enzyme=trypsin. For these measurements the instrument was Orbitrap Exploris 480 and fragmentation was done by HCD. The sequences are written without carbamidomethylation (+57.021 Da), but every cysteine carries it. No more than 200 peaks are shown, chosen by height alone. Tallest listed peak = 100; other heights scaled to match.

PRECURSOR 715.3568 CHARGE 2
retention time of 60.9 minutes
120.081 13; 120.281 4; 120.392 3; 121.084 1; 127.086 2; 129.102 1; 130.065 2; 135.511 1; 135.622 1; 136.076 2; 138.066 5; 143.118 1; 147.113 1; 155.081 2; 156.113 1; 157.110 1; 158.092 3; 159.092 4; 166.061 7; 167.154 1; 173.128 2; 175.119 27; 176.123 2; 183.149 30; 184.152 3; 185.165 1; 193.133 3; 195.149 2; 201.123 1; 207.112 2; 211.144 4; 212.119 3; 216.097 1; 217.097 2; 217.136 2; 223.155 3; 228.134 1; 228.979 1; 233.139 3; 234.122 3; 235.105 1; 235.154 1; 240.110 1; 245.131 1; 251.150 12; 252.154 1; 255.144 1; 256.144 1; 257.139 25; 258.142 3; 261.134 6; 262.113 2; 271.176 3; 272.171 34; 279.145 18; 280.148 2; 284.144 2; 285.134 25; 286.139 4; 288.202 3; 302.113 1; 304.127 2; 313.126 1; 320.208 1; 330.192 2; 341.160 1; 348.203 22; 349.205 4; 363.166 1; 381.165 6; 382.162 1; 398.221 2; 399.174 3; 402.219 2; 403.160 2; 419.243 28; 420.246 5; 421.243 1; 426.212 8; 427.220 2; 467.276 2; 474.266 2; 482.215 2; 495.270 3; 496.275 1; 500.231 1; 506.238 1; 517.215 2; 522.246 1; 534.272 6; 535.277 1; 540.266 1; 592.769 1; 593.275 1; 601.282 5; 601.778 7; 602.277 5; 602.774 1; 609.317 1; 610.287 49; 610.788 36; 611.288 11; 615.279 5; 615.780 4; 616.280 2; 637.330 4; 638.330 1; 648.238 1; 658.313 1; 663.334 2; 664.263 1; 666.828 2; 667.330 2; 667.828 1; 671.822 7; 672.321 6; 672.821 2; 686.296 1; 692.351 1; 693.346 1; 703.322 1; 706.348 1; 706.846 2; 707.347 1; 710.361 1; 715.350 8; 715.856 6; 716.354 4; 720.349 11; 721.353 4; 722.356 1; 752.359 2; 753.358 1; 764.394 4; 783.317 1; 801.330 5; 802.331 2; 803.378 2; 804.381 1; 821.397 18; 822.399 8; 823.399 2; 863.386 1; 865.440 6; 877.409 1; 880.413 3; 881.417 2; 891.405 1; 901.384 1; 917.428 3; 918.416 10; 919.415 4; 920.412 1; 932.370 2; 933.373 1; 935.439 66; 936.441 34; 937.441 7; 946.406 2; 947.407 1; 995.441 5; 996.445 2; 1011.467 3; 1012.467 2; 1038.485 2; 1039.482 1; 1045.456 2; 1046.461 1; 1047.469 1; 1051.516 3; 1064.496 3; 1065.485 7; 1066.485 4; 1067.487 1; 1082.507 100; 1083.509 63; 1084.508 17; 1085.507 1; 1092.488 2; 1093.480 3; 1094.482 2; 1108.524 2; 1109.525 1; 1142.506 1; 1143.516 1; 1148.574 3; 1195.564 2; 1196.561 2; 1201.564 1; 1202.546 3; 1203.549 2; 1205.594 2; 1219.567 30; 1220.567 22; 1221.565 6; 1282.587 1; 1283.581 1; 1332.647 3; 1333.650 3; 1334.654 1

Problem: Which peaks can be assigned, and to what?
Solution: y1 at 175.119; y2 at 288.202; y3 at 419.243; y4 at 534.272; y5 at 720.349; y6 at 821.397; y7 at 935.439; y8 at 1082.507; y9 at 1219.567; y9²⁺ at 610.287; y10 at 1332.647; y10²⁺ at 666.828; b2 at 211.144; b3 at 348.203; b4 at 495.270; b5 at 609.317; b6 at 710.361; b8 at 1011.467; b8²⁺ at 506.238; b9 at 1142.506; y1-H2O at 157.110; y1-NH3 at 158.092; y2-NH3 at 271.176; y3-NH3 at 402.219; y5-NH3 at 703.322; y6-H2O at 803.378; y7-H2O at 917.428; y7-NH3 at 918.416; y8-H2O at 1064.496; y8-NH3 at 1065.485; y9-H2O at 1201.564; y9-NH3 at 1202.546; y9-H2O²⁺ at 601.282; y9-NH3²⁺ at 601.778; y10-NH3²⁺ at 658.313; b2-H2O at 193.133; b3-H2O at 330.192; b6-H2O at 692.351; a2 at 183.149; a3 at 320.208; a4 at 467.276; prec-H2O²⁺ at 706.348; prec-NH3²⁺ at 706.846; prec²⁺ at 715.350; int. NT at 216.097; int. MI-CO at 217.136; int. IH-CO at 223.155; int. MI at 245.131; int. IH at 251.150; int. HF-CO at 257.139; int. HF at 285.134; int. WD at 302.113; int. FNT at 363.166; int. IHF at 398.221; int. TWD at 403.160; imm. F at 120.081; imm. W at 159.092; imm. F M+1 at 121.084; y1 M+1 at 176.123; a2 M+1 at 184.152; int. IH M+1 at 252.154; int. HF-CO M+1 at 258.142; int. HF M+1 at 286.139; b3 M+1 at 349.205; y3 M+1 at 420.246; b4 M+1 at 496.275; y4 M+1 at 535.277; y9-NH3²⁺ M+1 at 602.277; y9-NH3²⁺ M+2 at 602.774; y9²⁺ M+1 at 610.788; y9²⁺ M+2 at 611.288; y10²⁺ M+1 at 667.330; y10²⁺ M+2 at 667.828; prec-NH3²⁺ M+1 at 707.347; prec²⁺ M+1 at 715.856; prec²⁺ M+2 at 716.354; y5 M+1 at 721.353; y5 M+2 at 722.356; y6-H2O M+1 at 804.381; y6 M+1 at 822.399; y6 M+2 at 823.399; y7-NH3 M+1 at 919.415; y7-NH3 M+2 at 920.412; y7 M+1 at 936.441; y7 M+2 at 937.441; b8 M+1 at 1012.467; y8-NH3 M+1 at 1066.485; y8-NH3 M+2 at 1067.487; y8 M+1 at 1083.509; y8 M+2 at 1084.508; y8 M+3 at 1085.507; b9 M+1 at 1143.516; y9-NH3 M+1 at 1203.549; y9 M+1 at 1220.567; y9 M+2 at 1221.565; y10 M+1 at 1333.650; y10 M+2 at 1334.654

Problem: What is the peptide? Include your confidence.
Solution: PIHFNTWDMIR (confidence 99%)

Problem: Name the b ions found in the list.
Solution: b2, b3, b4, b5, b6, b8 and b9.

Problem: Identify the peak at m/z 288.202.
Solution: The peak at m/z 288.202 is the ion y2, which here means the last 2 residues (IR), charge 1+.

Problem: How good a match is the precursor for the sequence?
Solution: +1.3 ppm, based on a calculated m/z of 715.3559.

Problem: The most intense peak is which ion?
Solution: For m/z 1082.507, the assignment is y8: the last 8 residues (FNTWDMIR), charge 1+.